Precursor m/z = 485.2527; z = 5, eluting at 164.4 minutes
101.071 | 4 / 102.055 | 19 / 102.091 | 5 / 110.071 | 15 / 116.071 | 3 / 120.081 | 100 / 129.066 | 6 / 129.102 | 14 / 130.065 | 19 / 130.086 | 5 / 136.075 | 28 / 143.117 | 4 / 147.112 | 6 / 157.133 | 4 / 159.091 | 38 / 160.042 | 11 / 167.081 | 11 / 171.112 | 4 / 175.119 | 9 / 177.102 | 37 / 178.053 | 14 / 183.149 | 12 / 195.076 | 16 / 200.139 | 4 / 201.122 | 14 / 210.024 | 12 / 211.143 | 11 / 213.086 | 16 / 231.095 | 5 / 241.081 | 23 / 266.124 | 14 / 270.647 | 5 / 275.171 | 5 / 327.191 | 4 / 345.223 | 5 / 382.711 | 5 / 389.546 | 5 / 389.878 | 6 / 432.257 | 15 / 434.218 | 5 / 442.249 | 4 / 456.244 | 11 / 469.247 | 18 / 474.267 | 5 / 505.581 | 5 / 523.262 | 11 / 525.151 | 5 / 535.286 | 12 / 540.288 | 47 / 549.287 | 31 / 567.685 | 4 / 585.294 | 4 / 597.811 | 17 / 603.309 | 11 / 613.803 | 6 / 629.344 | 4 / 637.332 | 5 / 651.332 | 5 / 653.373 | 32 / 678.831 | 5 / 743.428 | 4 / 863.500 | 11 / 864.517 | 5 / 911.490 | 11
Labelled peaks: {"imm. Q": 101.071, "a1": 102.055, "imm. H": 110.071, "imm. F": 120.081, "int. AG": 129.066, "y1-H2O": 129.102, "y1-NH3": 130.086, "imm. Y": 136.075, "y1": 147.112, "imm. W": 159.091, "int. PI-CO": 183.149, "int. PI": 211.143, "a2": 231.095, "b2-H2O": 241.081, "int. HQ": 266.124, "y5 2+": 270.647, "y2": 275.171, "y6 2+": 327.191, "y8 2+": 432.257, "y4": 469.247, "y5-NH3": 523.262, "y5": 540.288, "b10 2+": 613.803, "y6": 653.373, "b11-NH3 2+": 678.831, "y8": 863.500}
Candidates, best first:
* EEGFPIRPHYFWPLLAGHQK 0.90
Molecular formula: C117H164N30O27 | Theoretical neutral mass: 2421.2382 Da | Precursor error: -4.6 ppm | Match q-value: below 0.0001 | Protein: Leucine-rich PPR motif-containing protein, mitochondrial (Lrpprc, Q6PB66) | Organism: Mus musculus

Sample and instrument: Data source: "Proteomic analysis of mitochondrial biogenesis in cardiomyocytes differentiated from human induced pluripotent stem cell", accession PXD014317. The study's record names Homo sapiens and Mus musculus. The sample: material: heart; time: adult (90 days); extract: mitochondria-enriched protein extract. The peptides result from digestion with trypsin. For these measurements the instrument was Q Exactive.